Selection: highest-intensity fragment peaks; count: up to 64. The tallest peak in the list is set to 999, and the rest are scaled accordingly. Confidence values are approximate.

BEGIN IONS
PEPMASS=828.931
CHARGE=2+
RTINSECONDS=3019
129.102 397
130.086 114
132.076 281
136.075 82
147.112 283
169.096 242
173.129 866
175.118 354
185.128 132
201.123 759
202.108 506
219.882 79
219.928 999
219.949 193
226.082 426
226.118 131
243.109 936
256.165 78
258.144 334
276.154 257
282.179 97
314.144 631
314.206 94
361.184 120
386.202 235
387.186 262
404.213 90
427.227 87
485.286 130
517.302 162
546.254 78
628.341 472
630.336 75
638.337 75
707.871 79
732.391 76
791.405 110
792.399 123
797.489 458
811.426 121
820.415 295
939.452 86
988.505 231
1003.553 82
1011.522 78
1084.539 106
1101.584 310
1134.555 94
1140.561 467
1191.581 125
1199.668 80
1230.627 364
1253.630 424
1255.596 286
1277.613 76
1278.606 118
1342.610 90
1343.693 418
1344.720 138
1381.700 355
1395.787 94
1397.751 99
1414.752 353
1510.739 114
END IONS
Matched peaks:
147.112 → y1 +K
276.154 → y2 +E
404.213 → y3 +Q
517.302 → y4 +I
988.505 → y8
1101.584 → y9 +I
1230.627 → y10 +E
1343.693 → y11 +L
1414.752 → y12 +A
707.871 → y12 2+
243.109 → b2 +NQ
314.144 → b3 +A
427.227 → b4 +L
1011.522 → b9
1140.561 → b10 +E
1253.630 → b11 +I
1381.700 → b12 +Q
1510.739 → b13 +E
129.102 → y1-H2O
130.086 → y1-NH3
258.144 → y2-H2O
386.202 → y3-H2O
387.186 → y3-NH3
226.082 → b2-NH3
820.415 → prec-NH3 2+
185.128 → internal AL
Proposed peptide: NQALEIARDEIQEK
Probability correct: 0.99
Modifications: none
Explained intensity: 49%
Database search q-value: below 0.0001
Protein: DnaJ homolog subfamily C member 25 homolog (CG7872, Q9VXT2)
Location: 161-174
Species: Drosophila melanogaster
Measured neutral mass: 1655.847 Da
Order taken from the database: N1-Q2, A7-D9

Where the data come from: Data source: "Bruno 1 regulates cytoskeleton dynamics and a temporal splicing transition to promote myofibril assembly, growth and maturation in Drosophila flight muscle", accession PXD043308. Derived from Drosophila melanogaster. Sample conditions: material: flight muscle. Digestion protease: trypsin. The spectra come from Q Exactive HF, and fragmentation was by HCD.